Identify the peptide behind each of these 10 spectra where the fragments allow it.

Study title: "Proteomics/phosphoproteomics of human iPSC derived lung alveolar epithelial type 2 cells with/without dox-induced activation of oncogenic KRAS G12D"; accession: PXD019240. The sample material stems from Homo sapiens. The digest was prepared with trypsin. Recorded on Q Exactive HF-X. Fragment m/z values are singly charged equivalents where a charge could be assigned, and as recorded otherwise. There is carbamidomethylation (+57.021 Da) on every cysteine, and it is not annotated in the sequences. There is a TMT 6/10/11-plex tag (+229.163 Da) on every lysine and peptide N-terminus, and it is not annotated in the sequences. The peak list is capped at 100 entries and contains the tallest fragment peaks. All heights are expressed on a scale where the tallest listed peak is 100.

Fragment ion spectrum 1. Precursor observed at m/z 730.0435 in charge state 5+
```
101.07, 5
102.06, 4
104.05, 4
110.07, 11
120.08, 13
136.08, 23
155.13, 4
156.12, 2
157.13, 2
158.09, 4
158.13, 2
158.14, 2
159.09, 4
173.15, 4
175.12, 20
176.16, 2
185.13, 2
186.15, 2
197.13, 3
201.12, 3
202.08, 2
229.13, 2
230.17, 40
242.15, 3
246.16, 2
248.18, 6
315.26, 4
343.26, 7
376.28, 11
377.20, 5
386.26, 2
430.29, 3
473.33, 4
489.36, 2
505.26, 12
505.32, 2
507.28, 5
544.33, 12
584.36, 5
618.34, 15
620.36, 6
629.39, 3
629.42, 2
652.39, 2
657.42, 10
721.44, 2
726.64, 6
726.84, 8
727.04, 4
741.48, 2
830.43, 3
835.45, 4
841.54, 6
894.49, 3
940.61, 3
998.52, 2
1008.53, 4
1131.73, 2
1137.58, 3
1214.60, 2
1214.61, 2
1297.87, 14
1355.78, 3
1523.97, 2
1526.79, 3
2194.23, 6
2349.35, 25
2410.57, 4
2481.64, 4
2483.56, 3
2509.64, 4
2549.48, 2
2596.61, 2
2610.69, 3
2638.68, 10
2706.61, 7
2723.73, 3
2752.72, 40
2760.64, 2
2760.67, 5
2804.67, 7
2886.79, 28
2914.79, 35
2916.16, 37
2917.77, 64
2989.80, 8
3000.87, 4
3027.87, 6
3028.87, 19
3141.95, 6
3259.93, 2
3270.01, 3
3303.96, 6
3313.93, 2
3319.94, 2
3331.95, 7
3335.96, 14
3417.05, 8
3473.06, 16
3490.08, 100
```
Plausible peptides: {"LSNLALVKPEKTKAVENYLIQMAR": 0.99}
Fragment annotation:
m/z 2752.72: b17
m/z 230.17: tag ion
m/z 2349.35: y16
m/z 136.08: Y immonium
m/z 175.12: y1
m/z 3028.87: b19
m/z 618.34: y5
m/z 1297.87: b8
m/z 544.33: b3
m/z 505.26: y4
m/z 657.42: b4
m/z 2638.68: b16
m/z 2989.80: y20
m/z 726.84: precursor-17^5+i
m/z 2706.61: y17
m/z 343.26: b1
m/z 3303.96: y23
m/z 3141.95: b20
m/z 841.54: b6
m/z 726.64: precursor-17^5
m/z 101.07: Q immonium
m/z 584.36: int(KPE)
m/z 377.20: y3
m/z 2481.64: a15
m/z 727.04: precursor-17^5+2i
m/z 104.05: M immonium
m/z 2509.64: b15
m/z 2410.57: b14
m/z 1008.53: y8
m/z 158.09: y1-17
m/z 3000.87: a19
m/z 102.06: E immonium
m/z 315.26: a1
m/z 940.61: b7
m/z 1137.58: y9
m/z 3270.01: b21
m/z 2610.69: a16
m/z 894.49: y7
m/z 430.29: b2
m/z 629.42: a4
m/z 229.13: y2-17
m/z 246.16: y2
m/z 1523.97: b10

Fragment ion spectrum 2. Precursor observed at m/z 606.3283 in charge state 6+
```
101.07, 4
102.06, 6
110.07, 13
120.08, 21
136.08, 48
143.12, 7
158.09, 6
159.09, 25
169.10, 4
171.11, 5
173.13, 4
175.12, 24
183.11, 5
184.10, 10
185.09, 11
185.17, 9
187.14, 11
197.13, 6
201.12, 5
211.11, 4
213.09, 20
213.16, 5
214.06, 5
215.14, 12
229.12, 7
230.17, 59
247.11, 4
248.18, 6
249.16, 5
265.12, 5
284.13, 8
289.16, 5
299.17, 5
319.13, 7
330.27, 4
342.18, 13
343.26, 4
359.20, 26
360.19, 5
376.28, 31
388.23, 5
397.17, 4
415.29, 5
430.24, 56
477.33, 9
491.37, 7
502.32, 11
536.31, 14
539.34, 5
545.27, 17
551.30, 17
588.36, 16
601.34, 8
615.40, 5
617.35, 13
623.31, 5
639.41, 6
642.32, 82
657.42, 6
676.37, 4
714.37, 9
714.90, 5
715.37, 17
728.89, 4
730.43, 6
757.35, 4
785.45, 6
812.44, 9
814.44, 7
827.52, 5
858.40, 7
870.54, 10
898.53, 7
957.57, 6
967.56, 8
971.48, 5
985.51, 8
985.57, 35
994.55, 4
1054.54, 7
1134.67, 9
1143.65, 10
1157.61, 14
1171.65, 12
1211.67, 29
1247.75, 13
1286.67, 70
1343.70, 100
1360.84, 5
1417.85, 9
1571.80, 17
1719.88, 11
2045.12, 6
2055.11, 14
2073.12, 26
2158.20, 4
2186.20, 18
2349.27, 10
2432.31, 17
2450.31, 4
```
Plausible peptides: {"NRPTSISWDGLDSGKLYTLVLTDPDAPSR": 0.99}
Fragment annotation:
m/z 1343.70: b10
m/z 642.32: y6
m/z 1286.67: b9
m/z 230.17: tag ion
m/z 430.24: y4
m/z 136.08: Y immonium
m/z 985.57: b7
m/z 1211.67: precursor^3
m/z 359.20: y3
m/z 2073.12: b15
m/z 159.09: W immonium
m/z 175.12: y1
m/z 213.09: int(DP)
m/z 2186.20: b16
m/z 715.37: y13-18^2
m/z 1571.80: b12
m/z 2432.31: b18-18
m/z 545.27: y5
m/z 2055.11: b15-18
m/z 617.35: int(DSGK)
m/z 342.18: y3-17
m/z 1171.65: b8
m/z 215.14: int(TL)
m/z 185.09: int(PS)
m/z 502.32: int(SGK)
m/z 187.14: int(TL-28)
m/z 870.54: a6
m/z 1143.65: a8
m/z 2349.27: b17
m/z 185.17: int(LV-28)
m/z 284.13: int(PDA)
m/z 967.56: b7-18
m/z 858.40: y8
m/z 898.53: b6
m/z 229.12: int(LD)
m/z 143.12: int(GL-28)
m/z 2045.12: y17-17
m/z 158.09: y1-17
m/z 197.13: int(TL-18)
m/z 785.45: b5
m/z 957.57: a7
m/z 213.16: int(LV)
m/z 415.29: int(GK)
m/z 171.11: int(GL)
m/z 265.12: int(YT)
m/z 183.11: int(SI-18)
m/z 971.48: y9
m/z 615.40: int(SGKL)
m/z 201.12: int(SI)
m/z 2450.31: b18
m/z 757.35: y7
m/z 728.89: b11^2
m/z 169.10: int(AP)
m/z 2158.20: a16
m/z 173.13: int(SI-28)
m/z 247.11: int(YT-18)

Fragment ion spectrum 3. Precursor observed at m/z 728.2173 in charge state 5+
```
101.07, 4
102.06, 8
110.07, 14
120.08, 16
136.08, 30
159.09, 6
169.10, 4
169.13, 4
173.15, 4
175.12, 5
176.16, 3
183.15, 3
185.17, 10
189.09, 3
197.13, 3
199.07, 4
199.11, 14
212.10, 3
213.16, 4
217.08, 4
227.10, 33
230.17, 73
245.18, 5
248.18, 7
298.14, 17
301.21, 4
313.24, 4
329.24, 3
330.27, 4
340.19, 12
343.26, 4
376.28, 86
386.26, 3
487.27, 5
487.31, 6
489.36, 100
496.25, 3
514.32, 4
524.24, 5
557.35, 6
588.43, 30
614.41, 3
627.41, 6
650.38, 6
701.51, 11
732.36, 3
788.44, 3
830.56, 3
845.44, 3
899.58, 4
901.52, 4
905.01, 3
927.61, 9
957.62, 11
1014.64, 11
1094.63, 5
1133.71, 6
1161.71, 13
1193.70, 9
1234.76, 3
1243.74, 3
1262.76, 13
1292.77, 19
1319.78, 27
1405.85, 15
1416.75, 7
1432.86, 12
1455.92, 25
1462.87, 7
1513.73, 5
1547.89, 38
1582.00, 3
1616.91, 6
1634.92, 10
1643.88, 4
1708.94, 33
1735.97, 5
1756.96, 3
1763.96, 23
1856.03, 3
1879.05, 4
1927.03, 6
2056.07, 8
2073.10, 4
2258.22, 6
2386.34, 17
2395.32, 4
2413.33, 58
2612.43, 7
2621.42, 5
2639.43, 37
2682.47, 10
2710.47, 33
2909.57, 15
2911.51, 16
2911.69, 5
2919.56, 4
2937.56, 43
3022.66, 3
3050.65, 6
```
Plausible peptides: {"AGEIKGFTGIDSEYEKPEAPELVLK": 0.99}
Fragment annotation:
m/z 489.36: y2
m/z 376.28: y1
m/z 230.17: tag ion
m/z 2413.33: b16
m/z 1547.89: b11
m/z 2639.43: b18
m/z 2710.47: b19
m/z 227.10: int(PE)
m/z 136.08: Y immonium
m/z 588.43: y3
m/z 1319.78: b9
m/z 1763.96: b13
m/z 298.14: int(PEA)
m/z 120.08: F immonium
m/z 199.11: int(PE-28)
m/z 1161.71: b7
m/z 1262.76: b8
m/z 1432.86: b10
m/z 340.19: int(PEL)
m/z 957.62: b5
m/z 1014.64: b6
m/z 701.51: y4
m/z 1634.92: b12
m/z 185.17: int(LV-28)
m/z 2682.47: a19
m/z 927.61: y6
m/z 102.06: E immonium
m/z 2056.07: b15
m/z 1616.91: b12-18
m/z 487.31: int(EK)
m/z 650.38: int(YEK)
m/z 1133.71: a7
m/z 1927.03: b14
m/z 245.18: y2^2
m/z 1735.97: a13
m/z 524.24: int(PEAPE)
m/z 2621.42: b18-18
m/z 487.27: b3
m/z 213.16: int(LV)
m/z 301.21: b1
m/z 2395.32: b16-18
m/z 217.08: int(SE)
m/z 199.07: int(SE-18)
m/z 2919.56: b21-17
m/z 169.10: int(AP)
m/z 189.09: int(SE-28)
m/z 830.56: y5
m/z 1234.76: a8
m/z 1582.00: y10

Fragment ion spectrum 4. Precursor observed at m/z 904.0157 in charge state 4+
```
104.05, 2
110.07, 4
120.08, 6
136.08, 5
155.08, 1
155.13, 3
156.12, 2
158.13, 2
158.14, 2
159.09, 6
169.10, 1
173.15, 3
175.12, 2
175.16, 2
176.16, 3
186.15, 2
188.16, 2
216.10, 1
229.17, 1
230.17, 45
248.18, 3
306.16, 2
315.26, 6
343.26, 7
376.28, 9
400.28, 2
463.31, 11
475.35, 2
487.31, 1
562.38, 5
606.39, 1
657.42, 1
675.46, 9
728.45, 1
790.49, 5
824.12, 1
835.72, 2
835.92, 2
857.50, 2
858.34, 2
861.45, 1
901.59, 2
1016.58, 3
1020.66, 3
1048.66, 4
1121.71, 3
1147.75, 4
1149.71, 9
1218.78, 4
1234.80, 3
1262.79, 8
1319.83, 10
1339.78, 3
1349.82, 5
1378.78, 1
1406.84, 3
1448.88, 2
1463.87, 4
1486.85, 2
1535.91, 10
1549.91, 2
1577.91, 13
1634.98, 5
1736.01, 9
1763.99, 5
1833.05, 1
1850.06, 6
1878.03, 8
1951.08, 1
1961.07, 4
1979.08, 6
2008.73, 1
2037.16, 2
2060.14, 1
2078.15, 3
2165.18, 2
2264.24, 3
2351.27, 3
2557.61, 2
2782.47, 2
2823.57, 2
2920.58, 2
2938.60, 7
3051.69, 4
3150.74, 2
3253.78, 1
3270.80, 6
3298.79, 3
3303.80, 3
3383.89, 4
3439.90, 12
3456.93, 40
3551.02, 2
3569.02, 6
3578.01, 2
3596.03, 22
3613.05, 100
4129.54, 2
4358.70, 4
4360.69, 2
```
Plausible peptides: {"IGSGKFTLSGGNWNTVSETAKDLVSK": 0.99}
Fragment annotation:
m/z 3613.05: precursor
m/z 230.17: tag ion
m/z 1577.91: b12
m/z 463.31: y2
m/z 1535.91: y10
m/z 1319.83: y8
m/z 1149.71: b7
m/z 376.28: y1
m/z 1736.01: a13
m/z 675.46: y4
m/z 1878.03: b14
m/z 1262.79: b8
m/z 343.26: b1
m/z 2938.60: b22
m/z 1850.06: y13
m/z 3270.80: y25
m/z 120.08: F immonium
m/z 159.09: W immonium
m/z 1979.08: b15
m/z 315.26: a1
m/z 1634.98: y11
m/z 1349.82: b9
m/z 562.38: y3
m/z 790.49: y5
m/z 1763.99: b13
m/z 1218.78: y7
m/z 1961.07: b15-18
m/z 3051.69: b23
m/z 1463.87: b11
m/z 1147.75: y6
m/z 1048.66: b6
m/z 2264.24: y17
m/z 2351.27: y18
m/z 1234.80: a8
m/z 1121.71: a7
m/z 1406.84: b10
m/z 1020.66: a6
m/z 2078.15: b16
m/z 901.59: b5
m/z 1549.91: a12
m/z 2920.58: b22-18
m/z 1448.88: y9
m/z 3150.74: b24
m/z 2823.57: b21
m/z 400.28: b2
m/z 2165.18: b17
m/z 216.10: int(NT)
m/z 1833.05: y13-17
m/z 1951.08: a15
m/z 2060.14: b16-18
m/z 487.31: b3
m/z 3253.78: y25-17
m/z 657.42: int(AKDL)
m/z 606.39: int(KFT)

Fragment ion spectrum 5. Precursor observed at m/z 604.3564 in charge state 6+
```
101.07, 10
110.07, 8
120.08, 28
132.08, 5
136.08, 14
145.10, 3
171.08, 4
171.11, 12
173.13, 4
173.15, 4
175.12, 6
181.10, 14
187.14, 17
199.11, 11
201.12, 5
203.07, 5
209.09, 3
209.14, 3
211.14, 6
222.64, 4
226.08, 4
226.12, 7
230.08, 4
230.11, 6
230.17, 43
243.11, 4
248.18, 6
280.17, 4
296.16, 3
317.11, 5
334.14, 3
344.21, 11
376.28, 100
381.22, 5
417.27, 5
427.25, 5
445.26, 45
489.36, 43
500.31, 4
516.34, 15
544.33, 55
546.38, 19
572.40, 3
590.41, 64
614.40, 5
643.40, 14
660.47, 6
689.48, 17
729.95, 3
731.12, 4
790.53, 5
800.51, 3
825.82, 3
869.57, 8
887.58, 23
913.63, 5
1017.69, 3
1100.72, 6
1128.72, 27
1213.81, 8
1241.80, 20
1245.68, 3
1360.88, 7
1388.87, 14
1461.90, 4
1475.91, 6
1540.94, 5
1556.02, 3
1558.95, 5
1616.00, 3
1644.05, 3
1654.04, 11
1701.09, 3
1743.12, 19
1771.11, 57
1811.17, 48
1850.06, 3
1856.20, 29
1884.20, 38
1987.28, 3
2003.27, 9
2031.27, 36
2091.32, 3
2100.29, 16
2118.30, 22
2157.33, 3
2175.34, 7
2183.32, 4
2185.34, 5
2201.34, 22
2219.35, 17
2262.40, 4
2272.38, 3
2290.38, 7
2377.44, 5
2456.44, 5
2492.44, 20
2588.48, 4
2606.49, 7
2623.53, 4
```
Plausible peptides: {"NTVVPTKKSQIFSTASDNQPTVTIK": 0.99}
Fragment annotation:
m/z 376.28: y1
m/z 590.41: y3
m/z 1771.11: b10
m/z 544.33: b3
m/z 445.26: b2
m/z 489.36: y2
m/z 230.17: tag ion
m/z 1884.20: b11
m/z 2031.27: b12
m/z 1856.20: a11
m/z 120.08: F immonium
m/z 1128.72: int(PTKKSQ)
m/z 887.58: y6
m/z 2118.30: b13
m/z 2201.34: b14-18
m/z 2492.44: b17
m/z 1743.12: a10
m/z 2219.35: b14
m/z 689.48: y4
m/z 2100.29: b13-18
m/z 516.34: a3
m/z 643.40: b4
m/z 181.10: int(PT-18)
m/z 171.11: int(PT-28)
m/z 344.21: b1
m/z 199.11: int(PT)
m/z 101.07: Q immonium
m/z 2003.27: a12
m/z 869.57: y6-18
m/z 226.12: int(QP)
m/z 2606.49: b18
m/z 2290.38: b15
m/z 417.27: a2
m/z 790.53: y5
m/z 203.07: int(SD)
m/z 2377.44: b16
m/z 427.25: b2-18
m/z 913.63: int(PTKK)
m/z 201.12: int(TV)
m/z 317.11: int(SDN)
m/z 243.11: int(NQ)
m/z 173.13: int(TV-28)
m/z 230.08: int(DN)
m/z 2262.40: a15
m/z 2588.48: b18-18
m/z 2272.38: b15-18
m/z 1556.02: b8
m/z 572.40: y3-18

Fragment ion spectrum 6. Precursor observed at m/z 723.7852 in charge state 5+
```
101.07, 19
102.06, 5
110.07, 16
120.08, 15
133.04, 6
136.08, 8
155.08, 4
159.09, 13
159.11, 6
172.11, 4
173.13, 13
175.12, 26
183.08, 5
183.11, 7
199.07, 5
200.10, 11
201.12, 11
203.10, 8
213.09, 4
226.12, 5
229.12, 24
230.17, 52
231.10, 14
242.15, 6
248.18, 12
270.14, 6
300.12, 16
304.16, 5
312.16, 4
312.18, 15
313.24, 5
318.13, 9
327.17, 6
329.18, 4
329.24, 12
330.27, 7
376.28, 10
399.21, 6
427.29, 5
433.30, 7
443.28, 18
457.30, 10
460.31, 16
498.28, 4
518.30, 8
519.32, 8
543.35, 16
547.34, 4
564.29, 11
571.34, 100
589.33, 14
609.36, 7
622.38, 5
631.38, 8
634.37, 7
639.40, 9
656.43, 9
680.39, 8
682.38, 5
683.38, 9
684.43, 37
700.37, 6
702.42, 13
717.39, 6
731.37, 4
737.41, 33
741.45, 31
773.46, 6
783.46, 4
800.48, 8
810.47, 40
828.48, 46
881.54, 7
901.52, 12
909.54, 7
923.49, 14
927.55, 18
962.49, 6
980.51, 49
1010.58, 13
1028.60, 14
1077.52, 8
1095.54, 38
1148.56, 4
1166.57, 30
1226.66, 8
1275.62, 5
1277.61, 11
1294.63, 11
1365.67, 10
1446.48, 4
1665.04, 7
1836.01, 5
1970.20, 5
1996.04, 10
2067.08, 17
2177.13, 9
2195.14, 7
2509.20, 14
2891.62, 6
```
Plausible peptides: {"VNQIGSVTESLQACKLAQANGWGVM[Oxidation]VSHR": 0.70, "VNQIGSVTESIQACKLAQSNGWGVMVSHR": 0.20}
The fragments do not clearly separate these candidates.
Fragment annotation (top candidate):
m/z 571.34: b3
m/z 230.17: tag ion
m/z 980.51: y9-64
m/z 828.48: b6
m/z 810.47: b6-18
m/z 684.43: b4
m/z 737.41: y7-64
m/z 741.45: b5
m/z 175.12: y1
m/z 101.07: Q immonium
m/z 927.55: b7
m/z 443.28: b2
m/z 300.12: int(TES-18)
m/z 110.07: H immonium
m/z 543.35: a3
m/z 312.18: y2
m/z 1028.60: b8
m/z 923.49: y8-64
m/z 589.33: int(ACK)
m/z 1010.58: b8-18
m/z 159.09: W immonium
m/z 702.42: int(ACKL)
m/z 329.24: b1
m/z 656.43: a4
m/z 318.13: int(TES)
m/z 1226.66: b10-18
m/z 800.48: a6
m/z 631.38: int(CKL)
m/z 680.39: y6-64
m/z 909.54: b7-18
m/z 399.21: y3
m/z 133.04: C(cam) immonium
m/z 717.39: int(QACK)
m/z 102.06: E immonium
m/z 329.18: int(SLQ)
m/z 498.28: y4

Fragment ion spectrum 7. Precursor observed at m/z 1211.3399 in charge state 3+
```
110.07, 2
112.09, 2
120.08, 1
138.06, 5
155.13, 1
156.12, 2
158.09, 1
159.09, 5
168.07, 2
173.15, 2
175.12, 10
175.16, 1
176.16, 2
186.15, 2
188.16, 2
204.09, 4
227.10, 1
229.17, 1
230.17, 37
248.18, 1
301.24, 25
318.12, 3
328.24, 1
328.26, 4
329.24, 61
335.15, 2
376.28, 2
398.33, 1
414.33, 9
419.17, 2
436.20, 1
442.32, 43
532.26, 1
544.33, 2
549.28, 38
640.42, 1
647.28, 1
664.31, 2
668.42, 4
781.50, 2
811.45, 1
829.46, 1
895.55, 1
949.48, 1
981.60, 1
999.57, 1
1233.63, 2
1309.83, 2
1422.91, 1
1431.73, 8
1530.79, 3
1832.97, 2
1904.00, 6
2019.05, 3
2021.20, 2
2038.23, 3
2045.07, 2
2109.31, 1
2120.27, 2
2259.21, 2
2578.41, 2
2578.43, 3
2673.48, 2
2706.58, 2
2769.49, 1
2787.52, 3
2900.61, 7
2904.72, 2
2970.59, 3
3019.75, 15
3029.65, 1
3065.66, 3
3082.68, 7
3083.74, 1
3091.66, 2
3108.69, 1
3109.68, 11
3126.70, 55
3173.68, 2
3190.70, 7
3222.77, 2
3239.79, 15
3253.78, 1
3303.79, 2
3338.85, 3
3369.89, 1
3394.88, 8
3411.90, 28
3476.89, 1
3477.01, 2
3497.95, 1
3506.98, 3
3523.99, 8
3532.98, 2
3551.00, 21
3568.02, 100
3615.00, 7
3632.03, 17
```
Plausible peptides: {"VIPELNGKLTGM[Oxidation]AFRVPTANVSVVDLTCR": 0.99}
Fragment annotation:
m/z 329.24: b1
m/z 3126.70: y27-64
m/z 442.32: b2
m/z 549.28: y4
m/z 230.17: tag ion
m/z 301.24: a1
m/z 3632.03: precursor
m/z 3019.75: b25-64
m/z 3239.79: y28-64
m/z 175.12: y1
m/z 414.33: a2
m/z 1431.73: y13
m/z 2900.61: y25-64
m/z 3190.70: y27
m/z 668.42: b4
m/z 318.12: y2-17
m/z 2787.52: y24-64
m/z 2038.23: b15-64
m/z 1530.79: y14
m/z 3303.79: y28
m/z 112.09: R-17 immonium
m/z 2673.48: y23-64
m/z 664.31: y5
m/z 2706.58: b22-64
m/z 1309.83: b8
m/z 1233.63: y11
m/z 2259.21: y21-64
m/z 2904.72: b24-64
m/z 781.50: b5
m/z 335.15: y2
m/z 3173.68: y27-17
m/z 2045.07: y19-64
m/z 419.17: y3-17
m/z 3029.65: y26-64
m/z 895.55: b6
m/z 436.20: y3
m/z 949.48: y8
m/z 120.08: F immonium
m/z 1422.91: b9
m/z 3083.74: b25
m/z 158.09: y1-17
m/z 647.28: y5-17
m/z 640.42: a4
m/z 532.26: y4-17

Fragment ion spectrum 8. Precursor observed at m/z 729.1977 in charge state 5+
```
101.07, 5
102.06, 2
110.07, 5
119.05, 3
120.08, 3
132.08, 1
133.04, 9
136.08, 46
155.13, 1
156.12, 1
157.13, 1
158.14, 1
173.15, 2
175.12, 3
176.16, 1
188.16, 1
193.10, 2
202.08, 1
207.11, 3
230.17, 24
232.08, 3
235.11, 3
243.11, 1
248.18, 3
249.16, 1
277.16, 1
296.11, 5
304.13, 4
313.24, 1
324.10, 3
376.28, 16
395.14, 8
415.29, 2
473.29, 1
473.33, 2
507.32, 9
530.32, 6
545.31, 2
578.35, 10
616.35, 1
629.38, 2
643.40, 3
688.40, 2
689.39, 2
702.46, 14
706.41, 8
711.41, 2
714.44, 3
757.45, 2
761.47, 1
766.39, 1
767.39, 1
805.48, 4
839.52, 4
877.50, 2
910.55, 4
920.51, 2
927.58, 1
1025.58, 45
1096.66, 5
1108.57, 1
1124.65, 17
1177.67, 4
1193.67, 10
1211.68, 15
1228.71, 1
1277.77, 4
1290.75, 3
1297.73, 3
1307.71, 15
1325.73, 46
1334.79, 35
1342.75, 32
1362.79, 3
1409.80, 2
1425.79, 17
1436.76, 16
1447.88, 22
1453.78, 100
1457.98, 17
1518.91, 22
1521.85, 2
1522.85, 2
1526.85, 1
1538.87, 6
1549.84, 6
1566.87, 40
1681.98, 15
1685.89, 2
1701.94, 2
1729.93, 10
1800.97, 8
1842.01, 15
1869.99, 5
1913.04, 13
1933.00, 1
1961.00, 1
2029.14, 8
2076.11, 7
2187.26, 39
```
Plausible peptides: {"KDHADVSNQLYACYAIGKDVQAMK": 0.99}
Fragment annotation:
m/z 1453.78: b9
m/z 136.08: Y immonium
m/z 1325.73: b8
m/z 1025.58: b5
m/z 1566.87: b10
m/z 1334.79: y8
m/z 230.17: tag ion
m/z 1518.91: y10
m/z 1447.88: y9
m/z 1425.79: a9
m/z 1124.65: b6
m/z 1436.76: b9-17
m/z 376.28: y1
m/z 1842.01: y12
m/z 1211.68: b7
m/z 1681.98: y11
m/z 1307.71: b8-18
m/z 702.46: b2
m/z 1913.04: y13
m/z 578.35: y3
m/z 1729.93: b11
m/z 1193.67: b7-18
m/z 507.32: y2
m/z 133.04: C(cam) immonium
m/z 706.41: y4
m/z 395.14: int(YAC)
m/z 1800.97: b12
m/z 2076.11: y14
m/z 530.32: int(GKD)
m/z 1538.87: a10
m/z 1549.84: b10-17
m/z 101.07: Q immonium
m/z 1096.66: a6
m/z 110.07: H immonium
m/z 296.11: int(CY-28)
m/z 910.55: b4
m/z 805.48: y5
m/z 1277.77: y7
m/z 839.52: b3
m/z 1297.73: a8
m/z 232.08: int(AC)
m/z 235.11: int(YA)
m/z 324.10: int(CY)
m/z 207.11: int(YA-28)
m/z 643.40: int(IGKD)
m/z 689.39: y4-17
m/z 629.38: int(GKDV)
m/z 688.40: y4-18
m/z 1701.94: a11
m/z 415.29: int(GK)
m/z 920.51: y6
m/z 1933.00: a13
m/z 249.16: int(LY-28)
m/z 243.11: int(NQ)
m/z 473.29: int(KD)
m/z 277.16: int(LY)
m/z 202.08: int(SN)
m/z 1961.00: b13

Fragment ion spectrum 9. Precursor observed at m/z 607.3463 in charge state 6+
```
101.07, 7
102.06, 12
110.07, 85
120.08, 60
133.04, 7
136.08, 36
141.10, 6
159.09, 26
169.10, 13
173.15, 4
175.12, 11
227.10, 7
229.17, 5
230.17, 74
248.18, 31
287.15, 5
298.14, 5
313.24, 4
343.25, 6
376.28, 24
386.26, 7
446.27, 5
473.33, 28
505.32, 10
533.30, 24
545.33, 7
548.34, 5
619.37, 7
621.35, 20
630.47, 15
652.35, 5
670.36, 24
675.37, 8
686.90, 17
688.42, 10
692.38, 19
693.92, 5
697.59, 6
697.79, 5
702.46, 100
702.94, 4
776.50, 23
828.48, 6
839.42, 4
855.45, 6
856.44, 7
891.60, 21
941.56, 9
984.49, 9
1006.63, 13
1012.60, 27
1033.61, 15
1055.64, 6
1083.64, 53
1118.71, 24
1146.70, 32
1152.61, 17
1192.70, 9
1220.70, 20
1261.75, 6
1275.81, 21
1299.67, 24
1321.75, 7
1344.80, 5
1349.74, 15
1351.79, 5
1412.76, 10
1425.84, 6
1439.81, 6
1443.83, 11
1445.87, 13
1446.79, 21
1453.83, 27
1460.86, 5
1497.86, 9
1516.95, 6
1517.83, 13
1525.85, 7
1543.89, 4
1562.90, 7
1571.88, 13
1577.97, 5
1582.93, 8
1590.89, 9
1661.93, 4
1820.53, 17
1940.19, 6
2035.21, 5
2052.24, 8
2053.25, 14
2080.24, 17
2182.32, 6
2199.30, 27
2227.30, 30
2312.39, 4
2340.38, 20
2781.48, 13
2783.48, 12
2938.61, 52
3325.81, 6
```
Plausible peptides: {"KDPNAPKRPPSGFFLFCSEFRPK": 0.90}
Fragment annotation:
m/z 702.46: b2
m/z 230.17: tag ion
m/z 120.08: F immonium
m/z 2227.30: b14
m/z 473.33: y2
m/z 2199.30: a14
m/z 376.28: y1
m/z 1299.67: y8
m/z 776.50: y4
m/z 2340.38: b15
m/z 2080.24: b13
m/z 1152.61: y7
m/z 2053.25: a13+i
m/z 102.06: E immonium
m/z 1412.76: y9
m/z 2052.24: a13
m/z 133.04: C(cam) immonium
m/z 1577.97: b8-17
m/z 2312.39: a15

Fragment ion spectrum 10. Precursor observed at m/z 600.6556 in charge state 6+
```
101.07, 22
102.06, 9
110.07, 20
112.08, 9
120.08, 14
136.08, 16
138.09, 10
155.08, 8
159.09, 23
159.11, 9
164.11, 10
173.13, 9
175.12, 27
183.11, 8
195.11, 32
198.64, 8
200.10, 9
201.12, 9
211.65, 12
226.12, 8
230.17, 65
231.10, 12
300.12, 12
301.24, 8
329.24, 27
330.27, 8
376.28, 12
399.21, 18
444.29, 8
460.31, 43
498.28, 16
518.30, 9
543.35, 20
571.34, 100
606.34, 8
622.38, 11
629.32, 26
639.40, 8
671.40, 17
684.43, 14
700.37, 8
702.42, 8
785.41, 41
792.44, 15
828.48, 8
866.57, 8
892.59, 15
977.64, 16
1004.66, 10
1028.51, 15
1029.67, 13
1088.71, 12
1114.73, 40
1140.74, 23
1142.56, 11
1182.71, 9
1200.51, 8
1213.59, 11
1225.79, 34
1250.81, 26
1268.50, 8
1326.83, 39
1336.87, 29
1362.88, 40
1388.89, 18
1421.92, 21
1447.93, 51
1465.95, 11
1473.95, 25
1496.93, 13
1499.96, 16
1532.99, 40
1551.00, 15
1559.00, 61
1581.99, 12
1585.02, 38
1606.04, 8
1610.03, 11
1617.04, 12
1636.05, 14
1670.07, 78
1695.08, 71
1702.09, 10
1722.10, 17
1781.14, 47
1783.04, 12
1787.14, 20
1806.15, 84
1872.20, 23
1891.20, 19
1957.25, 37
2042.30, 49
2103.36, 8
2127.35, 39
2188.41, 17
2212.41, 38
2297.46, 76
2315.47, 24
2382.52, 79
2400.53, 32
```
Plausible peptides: {"VNQIGSVTESLQACKLAQANGWGVMVSHR": 0.90}
Fragment annotation:
m/z 571.34: b3
m/z 230.17: tag ion
m/z 785.41: y7
m/z 329.24: b1
m/z 175.12: y1
m/z 629.32: y5
m/z 159.09: W immonium
m/z 101.07: Q immonium
m/z 110.07: H immonium
m/z 543.35: a3
m/z 399.21: y3
m/z 498.28: y4
m/z 1028.51: y9
m/z 684.43: b4
m/z 1213.59: y11
m/z 1142.56: y10
m/z 102.06: E immonium
m/z 301.24: a1
m/z 828.48: b6